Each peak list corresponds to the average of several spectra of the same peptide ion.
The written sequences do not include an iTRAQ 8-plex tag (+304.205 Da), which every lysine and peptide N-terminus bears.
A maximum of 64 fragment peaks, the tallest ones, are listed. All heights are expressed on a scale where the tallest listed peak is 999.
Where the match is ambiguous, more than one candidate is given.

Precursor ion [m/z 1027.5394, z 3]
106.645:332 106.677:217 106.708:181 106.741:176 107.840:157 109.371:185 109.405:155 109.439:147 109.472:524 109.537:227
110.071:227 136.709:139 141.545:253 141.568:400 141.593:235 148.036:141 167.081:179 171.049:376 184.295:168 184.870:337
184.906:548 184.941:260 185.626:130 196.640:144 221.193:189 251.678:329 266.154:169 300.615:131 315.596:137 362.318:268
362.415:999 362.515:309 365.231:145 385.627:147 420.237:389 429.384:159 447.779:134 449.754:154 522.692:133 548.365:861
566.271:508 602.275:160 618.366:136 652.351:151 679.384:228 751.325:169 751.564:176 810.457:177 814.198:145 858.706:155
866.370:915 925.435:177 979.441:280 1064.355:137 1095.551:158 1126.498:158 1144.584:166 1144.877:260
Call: DSEDDLFPSVLDALNEIAFHPK
Confidence: 90%
Modifications: only the fixed ones
Share of listed intensity explained: 20%
Protein match: Stromal processing peptidase, chloroplastic (SPP, Q9FIH8)
Taxon: Arabidopsis thaliana
Assignments: b5 at 866.370, y2 at 548.365, b1 at 420.237, b6 at 979.441, imm H at 110.071, b4 at 751.325, b7 at 1126.498

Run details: Organism of origin: Arabidopsis thaliana. Fragmentation = HCD.